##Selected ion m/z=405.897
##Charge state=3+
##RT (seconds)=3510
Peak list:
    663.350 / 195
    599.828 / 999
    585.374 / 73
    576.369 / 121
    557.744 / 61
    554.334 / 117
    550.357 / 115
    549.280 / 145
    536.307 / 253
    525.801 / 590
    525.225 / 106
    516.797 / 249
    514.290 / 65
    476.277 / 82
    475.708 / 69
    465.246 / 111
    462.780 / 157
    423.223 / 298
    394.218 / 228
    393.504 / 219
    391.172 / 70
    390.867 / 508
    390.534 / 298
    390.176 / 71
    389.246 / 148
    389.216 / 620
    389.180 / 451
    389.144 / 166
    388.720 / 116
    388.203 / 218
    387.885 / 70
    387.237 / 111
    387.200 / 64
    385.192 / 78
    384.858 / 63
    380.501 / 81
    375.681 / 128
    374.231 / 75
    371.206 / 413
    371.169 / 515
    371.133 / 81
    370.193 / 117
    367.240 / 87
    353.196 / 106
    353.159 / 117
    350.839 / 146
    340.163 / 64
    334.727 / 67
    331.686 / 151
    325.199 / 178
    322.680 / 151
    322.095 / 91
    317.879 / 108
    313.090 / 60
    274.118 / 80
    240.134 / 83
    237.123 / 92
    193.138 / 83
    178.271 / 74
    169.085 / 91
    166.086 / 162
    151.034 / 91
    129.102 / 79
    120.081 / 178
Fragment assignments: immonium F = 120.081, y1 = 166.086, b2-H2O = 274.118, y5++ = 325.199, b5-H2O++ = 331.686, b6-NH3++ = 388.720, y6++ = 389.246, y3 = 423.223, y7++ = 462.780, b8-H2O++ = 516.797, b8++ = 525.801, y4 = 536.307, b4-H2O = 549.280, b5-NH3 = 663.350
Peptide matches:
- QYFKLLEKF (confidence 99%)
Mods: none
Elemental formula: C61H90N12O14
Calculated monoisotopic mass: 1214.6699 Da
Matched intensity: 26%
Backbone bonds with an ion: 6 of 8
Taxon: Homo sapiens
Neutral mass: 1214.669 Da
Order not fixed by the main ion series: Q1-Y2, E7-K8

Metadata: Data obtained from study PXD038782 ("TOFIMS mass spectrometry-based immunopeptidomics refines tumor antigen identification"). The sample was taken from Homo sapiens. Sample details: extract: HLA ligand immunoaffinity purification; method: Orbitrap Fusion Lumos DDA. Data were acquired on peptides that had not been treated with a protease. Fragmented by CID.